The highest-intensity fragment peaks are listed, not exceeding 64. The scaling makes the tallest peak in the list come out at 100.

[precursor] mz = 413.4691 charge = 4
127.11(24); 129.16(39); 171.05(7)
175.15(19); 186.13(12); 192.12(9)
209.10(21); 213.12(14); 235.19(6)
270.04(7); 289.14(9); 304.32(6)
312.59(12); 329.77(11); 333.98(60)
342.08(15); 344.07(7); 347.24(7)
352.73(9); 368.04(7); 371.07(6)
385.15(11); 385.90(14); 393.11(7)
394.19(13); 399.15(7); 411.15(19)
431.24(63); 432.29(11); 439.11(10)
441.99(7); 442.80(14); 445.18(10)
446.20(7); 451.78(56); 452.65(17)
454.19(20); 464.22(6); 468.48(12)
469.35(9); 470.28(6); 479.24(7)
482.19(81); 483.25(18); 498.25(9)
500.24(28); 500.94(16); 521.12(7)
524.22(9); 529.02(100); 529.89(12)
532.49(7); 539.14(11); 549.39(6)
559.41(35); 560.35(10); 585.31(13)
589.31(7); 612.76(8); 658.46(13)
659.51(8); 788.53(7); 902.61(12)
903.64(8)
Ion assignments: 175.15 (y1) | 431.24 (y4) | 559.41 (y5) | 658.46 (y6) | 329.77 (y6(2+)) | 902.61 (y8) | 451.78 (y8(2+)) | 500.24 (y9(2+)) | 333.98 (y9(3+)) | 529.02 (y10(2+)) | 585.31 (y11(2+)) | 209.10 (b2) | 411.15 (b4) | 482.19 (b5) | 393.11 (b4-H2O) | 464.22 (b5-H2O) | 454.19 (a5) | 432.29 (y4 M+1) | 483.25 (b5 M+1) | 560.35 (y5 M+1) | 903.64 (y8 M+1)
Assignment: AHSDALGPDEVKGAKR (confident)
Mods: none
Mass error: -0.7 ppm
Cleavages seen: 10 of 15
Protein match: Transketolase (tkt, A0AAX3WE77)
Location: 281-296
Organism: Methylorubrum extorquens
Observed mass: 1649.847 Da
Residues whose order the peaks leave open: A1-H2, S3-D4, D9-E10, G13-K15

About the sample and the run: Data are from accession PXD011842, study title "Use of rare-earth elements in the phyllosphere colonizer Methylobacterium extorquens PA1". This sample is of Methylorubrum extorquens PA1 origin. Sample details: strain: PA1; material: bacterial cells. The protein sample was treated with trypsin for digestion. Instrument and fragmentation method: Orbitrap Fusion, HCD. The fragment scans are low resolution (about ±0.5 m/z).